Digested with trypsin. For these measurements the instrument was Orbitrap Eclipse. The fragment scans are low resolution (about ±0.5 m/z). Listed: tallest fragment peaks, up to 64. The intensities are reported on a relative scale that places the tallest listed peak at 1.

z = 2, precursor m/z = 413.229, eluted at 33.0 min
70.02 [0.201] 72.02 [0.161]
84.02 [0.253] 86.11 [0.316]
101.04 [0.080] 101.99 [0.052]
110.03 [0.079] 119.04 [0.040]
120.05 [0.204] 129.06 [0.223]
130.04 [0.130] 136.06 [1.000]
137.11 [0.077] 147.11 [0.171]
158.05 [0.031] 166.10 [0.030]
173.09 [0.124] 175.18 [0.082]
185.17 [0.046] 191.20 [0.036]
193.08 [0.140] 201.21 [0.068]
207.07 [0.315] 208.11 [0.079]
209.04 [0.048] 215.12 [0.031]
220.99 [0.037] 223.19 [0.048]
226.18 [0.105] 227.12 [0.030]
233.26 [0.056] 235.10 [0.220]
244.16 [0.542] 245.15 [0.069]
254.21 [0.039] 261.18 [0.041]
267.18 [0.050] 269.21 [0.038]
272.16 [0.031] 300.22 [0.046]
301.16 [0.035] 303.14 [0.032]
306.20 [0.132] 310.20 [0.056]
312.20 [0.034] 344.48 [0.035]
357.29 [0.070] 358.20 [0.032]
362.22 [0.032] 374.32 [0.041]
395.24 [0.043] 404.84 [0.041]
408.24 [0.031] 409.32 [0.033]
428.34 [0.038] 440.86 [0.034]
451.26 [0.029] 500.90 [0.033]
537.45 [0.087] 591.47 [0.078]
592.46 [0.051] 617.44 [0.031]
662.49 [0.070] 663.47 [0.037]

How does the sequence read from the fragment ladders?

With m/z 413.229 and charge 2+, the precursor has a neutral mass of 824.443 Da.

y ladder, starting at 19.018 for water plus a proton, read from the C-terminus:
y1 147.11: +128.09 = K/Q
y2 244.16: +97.05 = P
y3 357.29: +113.13 = L/I
y4 428.34: +71.05 = A
y5 591.47: +163.13 = Y
y6 662.49: +71.02 = A
Remainder from the last y ion to MH+: 162.96 = Y

The sequence assigned to this spectrum is YAYALPK, and its computed mass is 824.443 Da. These steps cannot tell L from I or K from Q.

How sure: firm, 99%
Fragment matches: y1+ at 147.11, y2+ at 244.16, y3+ at 357.29, y4+ at 428.34, y5+ at 591.47, y6+ at 662.49, b2+ at 235.10, y1-H2O+ at 129.06, y2-H2O+ at 226.18, b4-H2O+ at 451.26, a2+ at 207.07, immonium P at 70.02, immonium L/I at 86.11, y6+ isotope at 663.47